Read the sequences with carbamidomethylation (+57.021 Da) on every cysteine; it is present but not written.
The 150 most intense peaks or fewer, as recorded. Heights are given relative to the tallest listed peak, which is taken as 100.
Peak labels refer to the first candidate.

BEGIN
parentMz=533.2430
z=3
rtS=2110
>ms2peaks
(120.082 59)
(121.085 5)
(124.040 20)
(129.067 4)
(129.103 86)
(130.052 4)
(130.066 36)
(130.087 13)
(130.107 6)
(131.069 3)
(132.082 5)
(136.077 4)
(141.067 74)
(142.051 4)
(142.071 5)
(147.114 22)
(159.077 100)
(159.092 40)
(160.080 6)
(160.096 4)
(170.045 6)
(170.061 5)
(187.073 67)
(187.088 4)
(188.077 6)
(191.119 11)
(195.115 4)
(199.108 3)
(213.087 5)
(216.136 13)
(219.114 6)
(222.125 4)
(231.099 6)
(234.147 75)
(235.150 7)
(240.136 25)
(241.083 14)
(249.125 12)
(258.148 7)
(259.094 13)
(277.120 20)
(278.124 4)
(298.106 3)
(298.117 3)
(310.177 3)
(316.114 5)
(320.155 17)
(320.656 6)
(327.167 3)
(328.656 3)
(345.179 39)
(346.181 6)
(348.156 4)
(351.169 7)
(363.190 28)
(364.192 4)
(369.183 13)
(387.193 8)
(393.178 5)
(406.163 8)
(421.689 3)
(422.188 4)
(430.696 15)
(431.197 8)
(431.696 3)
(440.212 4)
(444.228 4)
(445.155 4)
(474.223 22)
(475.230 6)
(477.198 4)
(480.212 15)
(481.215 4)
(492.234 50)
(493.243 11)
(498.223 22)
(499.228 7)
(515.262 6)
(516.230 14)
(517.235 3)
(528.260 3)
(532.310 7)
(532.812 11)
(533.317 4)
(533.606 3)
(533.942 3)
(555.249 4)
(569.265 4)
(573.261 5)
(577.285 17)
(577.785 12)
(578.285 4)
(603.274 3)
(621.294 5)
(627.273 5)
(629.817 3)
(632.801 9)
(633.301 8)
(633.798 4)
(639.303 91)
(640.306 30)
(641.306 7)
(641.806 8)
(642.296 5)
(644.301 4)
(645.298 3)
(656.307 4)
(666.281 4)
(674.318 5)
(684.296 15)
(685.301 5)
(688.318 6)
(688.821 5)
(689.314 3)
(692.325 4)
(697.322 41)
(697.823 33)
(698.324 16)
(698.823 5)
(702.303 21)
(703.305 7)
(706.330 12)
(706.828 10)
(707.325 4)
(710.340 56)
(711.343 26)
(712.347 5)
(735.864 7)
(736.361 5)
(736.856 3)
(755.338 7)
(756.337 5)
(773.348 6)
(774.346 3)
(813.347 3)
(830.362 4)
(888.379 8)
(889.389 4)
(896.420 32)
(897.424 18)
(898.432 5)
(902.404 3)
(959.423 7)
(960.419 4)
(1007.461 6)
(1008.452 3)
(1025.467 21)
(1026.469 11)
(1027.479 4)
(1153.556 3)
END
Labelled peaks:
| m/z | ion |
|---|---|
| 147.114 | y(1) |
| 234.147 | y(2) |
| 363.190 | y(3) |
| 492.234 | y(4) |
| 639.303 | y(5) |
| 320.155 | y(5)²⁺ |
| 710.340 | y(6) |
| 896.420 | y(7) |
| 1025.467 | y(8) |
| 1153.556 | y(9) |
| 577.285 | y(9)²⁺ |
| 641.806 | y(10)²⁺ |
| 706.330 | y(11)²⁺ |
| 187.073 | b(2) |
| 316.114 | b(3) |
| 445.155 | b(4) |
| 573.261 | b(5) |
| 702.303 | b(6) |
| 888.379 | b(7) |
| 959.423 | b(8) |
| 480.212 | b(8)²⁺ |
| 129.103 | y(1)-H2O |
| 130.087 | y(1)-NH3 |
| 216.136 | y(2)-H2O |
| 345.179 | y(3)-H2O |
| 474.223 | y(4)-H2O |
| 621.294 | y(5)-H2O |
| 692.325 | y(6)-H2O |
| 1007.461 | y(8)-H2O |
| 632.801 | y(10)-H2O²⁺ |
| 697.322 | y(11)-H2O²⁺ |
| 298.106 | b(3)-H2O |
| 555.249 | b(5)-H2O |
| 684.296 | b(6)-H2O |
| 159.077 | a(2) |
| 191.119 | int(AF-CO) |
| 219.114 | int(AF) |
| 231.099 | int(EE-CO) |
| 240.136 | int(EK-H2O) |
| 241.083 | int(EE-H2O) |
| 249.125 | int(FE-CO) |
| 258.148 | int(EK) |
| 259.094 | int(EE) |
| 277.120 | int(FE) |
| 348.156 | int(AFE) |
| 387.193 | int(EEK) |
| 406.163 | int(FEE) |
| 444.228 | int(KEW) |
| 477.198 | int(AFEE) |
| 515.262 | int(KEWA) |
| 516.230 | int(EEEK) |
| 120.082 | Imm-F |
| 159.092 | Imm-W |
| 121.085 | Imm-F iso1 |
| 160.080 | a(2) iso1 |
| 160.096 | Imm-W iso1 |
| 188.077 | b(2) iso1 |
| 235.150 | y(2) iso1 |
| 278.124 | int(FE) iso1 |
| 320.656 | y(5)²⁺ iso1 |
| 346.181 | y(3)-H2O iso1 |
| 364.192 | y(3) iso1 |
| 475.230 | y(4)-H2O iso1 |
| 517.235 | int(EEEK) iso1 |
| 577.785 | y(9)²⁺ iso1 |
| 578.285 | y(9)²⁺ iso2 |
| 633.301 | y(10)-H2O²⁺ iso1 |
| 633.798 | y(10)-H2O²⁺ iso2 |
| 640.306 | y(5) iso1 |
| 641.306 | y(5) iso2 |
| 685.301 | b(6)-H2O iso1 |
| 697.823 | y(11)-H2O²⁺ iso1 |
| 698.324 | y(11)-H2O²⁺ iso2 |
| 698.823 | y(11)-H2O²⁺ iso3 |
| 703.305 | b(6) iso1 |
| 706.828 | y(11)²⁺ iso1 |
| 707.325 | y(11)²⁺ iso2 |
| 711.343 | y(6) iso1 |
| 712.347 | y(6) iso2 |
| 889.389 | b(7) iso1 |
| 897.424 | y(7) iso1 |
| 898.432 | y(7) iso2 |
| 960.419 | b(8) iso1 |
| 1026.469 | y(8) iso1 |
| 1027.479 | y(8) iso2 |
Possible sequences:
* GEEEKEWAFEESK	99%
Elemental formula: C70H100N16O27 | Calculated mass: 1596.6944 Da | Precursor error: +8.0 ppm | Explained intensity: 76% | Backbone bonds with an ion: 11 of 12 | Organism: Homo sapiens | Precursor neutral mass: 1596.707 Da

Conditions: The biological material was derived from Homo sapiens. Fragmentation technique: HCD.